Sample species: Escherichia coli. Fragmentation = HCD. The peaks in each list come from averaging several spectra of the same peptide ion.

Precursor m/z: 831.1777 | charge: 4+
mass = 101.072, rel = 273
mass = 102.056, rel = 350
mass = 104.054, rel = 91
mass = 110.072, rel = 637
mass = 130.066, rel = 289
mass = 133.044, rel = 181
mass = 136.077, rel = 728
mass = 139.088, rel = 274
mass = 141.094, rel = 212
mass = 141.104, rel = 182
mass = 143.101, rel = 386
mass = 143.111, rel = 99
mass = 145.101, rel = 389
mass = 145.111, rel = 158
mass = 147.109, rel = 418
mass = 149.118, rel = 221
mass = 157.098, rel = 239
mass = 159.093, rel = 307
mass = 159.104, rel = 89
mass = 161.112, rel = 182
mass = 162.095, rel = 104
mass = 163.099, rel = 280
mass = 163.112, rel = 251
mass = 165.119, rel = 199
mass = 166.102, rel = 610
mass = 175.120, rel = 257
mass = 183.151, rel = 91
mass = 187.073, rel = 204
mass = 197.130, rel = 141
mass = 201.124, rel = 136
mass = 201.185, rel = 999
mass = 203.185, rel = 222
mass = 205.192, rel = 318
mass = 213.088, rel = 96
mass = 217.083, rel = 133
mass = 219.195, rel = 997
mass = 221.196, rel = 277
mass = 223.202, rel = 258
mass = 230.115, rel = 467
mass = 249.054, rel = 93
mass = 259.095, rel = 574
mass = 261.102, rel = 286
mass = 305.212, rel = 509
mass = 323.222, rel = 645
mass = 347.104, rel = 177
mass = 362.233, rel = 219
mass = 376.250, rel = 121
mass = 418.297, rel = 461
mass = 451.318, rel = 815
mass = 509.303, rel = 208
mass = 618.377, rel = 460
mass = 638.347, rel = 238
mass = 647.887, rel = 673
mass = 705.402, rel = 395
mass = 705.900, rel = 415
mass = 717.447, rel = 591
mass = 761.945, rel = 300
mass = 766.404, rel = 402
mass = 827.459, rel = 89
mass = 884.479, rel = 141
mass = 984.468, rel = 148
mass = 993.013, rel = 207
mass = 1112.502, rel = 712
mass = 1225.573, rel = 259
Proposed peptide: [iTRAQ8plex]-GFEQC[Carbamidomethyl]GELLSENMIN[Deamidated]GRPIC[Carbamidomethyl]LFK[iTRAQ8plex], 99%
Mods: an iTRAQ 8-plex tag on the N-terminus, carbamidomethylation on C5, deamidation on N15, carbamidomethylation on C20 and an iTRAQ 8-plex tag on K23; Theoretical neutral mass: 3320.6817 Da; Bonds covered: 12 of 22; Species: Escherichia coli
Peak identities:
451.32 → y1
647.89 → y8²⁺
705.40 → y9²⁺
761.95 → y10²⁺
827.46 → y11²⁺
884.48 → y12²⁺
362.23 → b1
509.30 → b2
638.35 → b3
766.40 → b4
1112.50 → b7
1225.57 → b8
347.10 → int. C[Carbamidomethyl]GE
101.07 → imm Q
102.06 → imm E
104.05 → imm M
133.04 → imm C(cam)
305.21 → whole tag
705.90 → y9²⁺+i